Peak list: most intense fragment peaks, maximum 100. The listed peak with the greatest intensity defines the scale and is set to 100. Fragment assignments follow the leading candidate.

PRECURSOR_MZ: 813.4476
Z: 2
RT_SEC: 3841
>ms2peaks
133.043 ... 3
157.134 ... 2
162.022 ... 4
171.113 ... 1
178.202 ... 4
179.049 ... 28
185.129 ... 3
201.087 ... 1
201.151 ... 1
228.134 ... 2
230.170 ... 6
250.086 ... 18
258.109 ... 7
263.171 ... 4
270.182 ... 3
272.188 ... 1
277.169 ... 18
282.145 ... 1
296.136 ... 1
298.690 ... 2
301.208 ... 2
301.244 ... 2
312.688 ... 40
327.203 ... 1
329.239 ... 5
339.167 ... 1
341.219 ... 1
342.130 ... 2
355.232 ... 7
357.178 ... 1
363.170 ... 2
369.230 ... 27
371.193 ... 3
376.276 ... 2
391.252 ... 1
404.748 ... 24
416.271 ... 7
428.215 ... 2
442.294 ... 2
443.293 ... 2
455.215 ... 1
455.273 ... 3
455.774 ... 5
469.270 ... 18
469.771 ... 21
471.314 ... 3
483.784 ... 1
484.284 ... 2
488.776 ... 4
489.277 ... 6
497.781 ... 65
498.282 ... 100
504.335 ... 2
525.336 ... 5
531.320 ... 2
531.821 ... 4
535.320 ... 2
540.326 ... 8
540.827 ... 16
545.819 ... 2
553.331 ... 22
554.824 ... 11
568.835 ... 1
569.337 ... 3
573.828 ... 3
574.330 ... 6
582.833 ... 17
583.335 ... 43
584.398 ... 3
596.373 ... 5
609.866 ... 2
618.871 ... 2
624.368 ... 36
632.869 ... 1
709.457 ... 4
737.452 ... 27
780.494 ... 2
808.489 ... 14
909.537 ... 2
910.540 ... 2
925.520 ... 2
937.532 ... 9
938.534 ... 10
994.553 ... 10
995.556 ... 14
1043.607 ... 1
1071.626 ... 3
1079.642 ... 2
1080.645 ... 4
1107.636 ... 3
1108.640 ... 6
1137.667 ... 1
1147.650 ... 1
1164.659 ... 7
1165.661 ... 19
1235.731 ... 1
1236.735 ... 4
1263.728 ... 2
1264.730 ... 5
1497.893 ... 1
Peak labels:
133.043	imm(C(cam))
179.049	y1
228.134	internal GLG
230.170	cleaved tag
250.086	y2
258.109	internal AEG
270.182	internal LGV
296.136	internal SHA
301.244	a1
327.203	internal GLGV
329.239	b1
341.219	internal GVIA
357.178	internal EGLG
363.170	y3
371.193	internal LAEG
416.271	b2
469.270	b7 2+
488.776	b8-H2O 2+
497.781	b8 2+
525.336	a3
535.320	b3-H2O
553.331	b3
573.828	b10-H2O 2+
582.833	b10 2+
596.373	a4
624.368	b4
709.457	a5
737.452	b5
780.494	a6
808.489	b6
909.537	a7
910.540	a7 iso1
937.532	b7
994.553	b8
1079.642	a9
1107.636	b9
1164.659	b10
1235.731	a11
1263.728	b11
Ranking:
1. [TMT6plex]-VSHALAEGLGVIAC[Carbamidomethyl], almost certain
Modifications: a TMT 6/10/11-plex tag on the N-terminus and carbamidomethylation on C14 | Molecular formula: C68[13C]4H121N18[15N]O21S | Share of listed intensity explained: 42% | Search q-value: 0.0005 | Protein: Triosephosphate isomerase (Tpi1, P17751) | Position in protein: 114-127 | Taxon: Mus musculus | Measured neutral mass: 1624.881 Da | Specificity: one end was not made by the enzyme

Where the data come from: The specimen is from Mus musculus. Digestion was done with trypsin. Data were collected with HCD fragmentation on Orbitrap Fusion Lumos.